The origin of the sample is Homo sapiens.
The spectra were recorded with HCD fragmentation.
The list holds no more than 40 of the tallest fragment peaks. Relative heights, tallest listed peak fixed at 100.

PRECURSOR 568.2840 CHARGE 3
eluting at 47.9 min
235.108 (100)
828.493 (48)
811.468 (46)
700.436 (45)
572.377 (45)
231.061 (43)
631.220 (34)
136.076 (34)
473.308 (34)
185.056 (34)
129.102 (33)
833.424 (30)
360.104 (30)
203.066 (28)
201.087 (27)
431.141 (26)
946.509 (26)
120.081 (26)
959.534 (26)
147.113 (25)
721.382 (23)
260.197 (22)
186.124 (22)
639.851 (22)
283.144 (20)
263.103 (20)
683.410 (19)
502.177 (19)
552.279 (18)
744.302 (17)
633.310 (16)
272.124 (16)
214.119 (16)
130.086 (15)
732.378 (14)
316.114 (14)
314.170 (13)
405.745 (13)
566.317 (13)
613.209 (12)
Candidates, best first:
1. DDEAAELMQQVNVLK (very strong, 99%)
PTMs: none; Elemental formula: C71H119N19O27S; Error: +3.4 ppm; Taxon: Homo sapiens; Neutral mass: 1701.830 Da; Order taken from the database: N12-V13
Matched peaks:
129.102	y1-H2O
130.086	y1-NH3
147.113	y1
186.124	VN-CO internal
201.087	EA internal
203.066	a2
214.119	VN internal
231.061	b2
260.197	y2
272.124	EAA internal
314.170	AEL internal
316.114	DEA internal
360.104	b3
431.141	b4
473.308	y4
502.177	b5
572.377	y5
613.209	b6-H2O
631.220	b6
683.410	y6-NH3
700.436	y6
744.302	b7
811.468	y7-NH3
828.493	y7
959.534	y8